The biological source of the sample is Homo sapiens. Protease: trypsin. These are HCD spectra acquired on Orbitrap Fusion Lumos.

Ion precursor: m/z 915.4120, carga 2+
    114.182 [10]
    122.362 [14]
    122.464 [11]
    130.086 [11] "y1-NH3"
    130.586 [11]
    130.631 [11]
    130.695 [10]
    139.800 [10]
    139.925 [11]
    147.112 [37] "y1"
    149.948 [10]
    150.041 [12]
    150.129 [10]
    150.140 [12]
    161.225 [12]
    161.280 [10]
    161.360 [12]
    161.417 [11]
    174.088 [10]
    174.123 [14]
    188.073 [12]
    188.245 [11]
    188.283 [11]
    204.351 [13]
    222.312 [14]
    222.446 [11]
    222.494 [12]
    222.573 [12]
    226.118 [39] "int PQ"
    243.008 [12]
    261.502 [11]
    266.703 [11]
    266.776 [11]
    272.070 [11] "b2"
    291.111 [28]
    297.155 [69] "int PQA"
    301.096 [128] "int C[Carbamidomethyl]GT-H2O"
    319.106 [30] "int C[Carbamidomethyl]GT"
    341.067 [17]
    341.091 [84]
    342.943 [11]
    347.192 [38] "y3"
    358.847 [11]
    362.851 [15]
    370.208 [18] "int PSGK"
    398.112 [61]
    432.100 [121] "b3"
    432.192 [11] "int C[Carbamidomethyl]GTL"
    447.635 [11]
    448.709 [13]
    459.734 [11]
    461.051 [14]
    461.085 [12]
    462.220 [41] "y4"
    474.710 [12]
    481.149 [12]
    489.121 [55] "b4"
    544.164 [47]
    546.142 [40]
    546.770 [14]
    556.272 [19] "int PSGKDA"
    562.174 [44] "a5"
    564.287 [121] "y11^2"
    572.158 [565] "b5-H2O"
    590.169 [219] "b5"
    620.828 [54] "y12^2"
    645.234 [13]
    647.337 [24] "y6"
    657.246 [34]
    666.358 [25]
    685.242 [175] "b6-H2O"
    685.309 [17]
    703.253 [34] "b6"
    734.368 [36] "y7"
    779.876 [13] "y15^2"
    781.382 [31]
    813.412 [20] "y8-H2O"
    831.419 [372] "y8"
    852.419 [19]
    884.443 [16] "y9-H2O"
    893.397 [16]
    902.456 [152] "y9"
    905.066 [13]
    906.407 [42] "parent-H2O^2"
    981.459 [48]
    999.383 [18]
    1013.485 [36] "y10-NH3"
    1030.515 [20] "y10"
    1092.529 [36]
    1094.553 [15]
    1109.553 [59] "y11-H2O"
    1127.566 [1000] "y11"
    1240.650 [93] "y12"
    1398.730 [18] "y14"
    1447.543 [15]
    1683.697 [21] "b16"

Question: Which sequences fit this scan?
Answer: [Gln->pyro-Glu]-QC[Carbamidomethyl]C[Carbamidomethyl]GTLPQAPSGKDAEK
Confidence in the match: confident, 99%